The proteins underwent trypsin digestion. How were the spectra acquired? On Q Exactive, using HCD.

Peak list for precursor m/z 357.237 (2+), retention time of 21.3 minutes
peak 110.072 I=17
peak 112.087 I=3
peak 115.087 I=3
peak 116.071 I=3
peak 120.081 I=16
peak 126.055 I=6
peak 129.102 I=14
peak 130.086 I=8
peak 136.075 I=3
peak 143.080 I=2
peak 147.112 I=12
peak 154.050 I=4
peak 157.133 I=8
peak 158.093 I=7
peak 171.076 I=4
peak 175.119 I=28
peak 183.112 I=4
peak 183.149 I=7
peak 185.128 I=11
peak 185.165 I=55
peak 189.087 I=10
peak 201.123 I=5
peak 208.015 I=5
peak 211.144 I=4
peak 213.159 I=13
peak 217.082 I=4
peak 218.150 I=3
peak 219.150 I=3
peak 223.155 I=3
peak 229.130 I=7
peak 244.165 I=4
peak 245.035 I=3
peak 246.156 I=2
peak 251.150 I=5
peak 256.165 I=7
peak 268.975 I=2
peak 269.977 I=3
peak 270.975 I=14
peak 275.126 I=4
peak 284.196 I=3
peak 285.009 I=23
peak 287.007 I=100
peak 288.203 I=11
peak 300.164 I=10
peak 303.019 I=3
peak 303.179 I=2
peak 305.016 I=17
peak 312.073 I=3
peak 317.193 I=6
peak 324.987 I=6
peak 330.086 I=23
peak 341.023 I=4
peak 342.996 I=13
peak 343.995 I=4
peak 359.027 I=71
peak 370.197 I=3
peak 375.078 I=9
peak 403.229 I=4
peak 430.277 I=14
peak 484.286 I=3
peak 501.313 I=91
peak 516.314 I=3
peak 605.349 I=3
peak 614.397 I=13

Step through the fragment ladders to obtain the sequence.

In neutral form, the 2+ precursor at m/z 357.237 has a mass of 712.459 Da.

We read the y series from the C-terminus, starting from water plus a proton (19.018):
y1 175.119: +156.101 = R
y2 246.156: +71.037 = A
y3 317.193: +71.037 = A
y4 430.277: +113.084 = L/I
y5 501.313: +71.036 = A
y6 614.397: +113.084 = L/I
Delta mass, final y ion to intact peptide (MH+): 99.07 = V

b series, reading in from the N-terminus, initial value a proton (1.007):
b2 213.159: +212.152 = a gap (could be L/I + V, in either order)
b3 284.196: +71.037 = A

The peptide in the match is VIALAAR, at 712.460 Da by calculation. Telling L from I takes more than these masses.

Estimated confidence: 0.99
Fragment annotation: y1 175.12, y2 246.16, y3 317.19, y4 430.28, y5 501.31, y6 614.40, b2 213.16, b3 284.20, y1-NH3 158.09, y2-NH3 229.13, y3-NH3 300.16, y5-NH3 484.29, a2 185.17, internal-ALA 256.17, Imm-R-NH3 112.09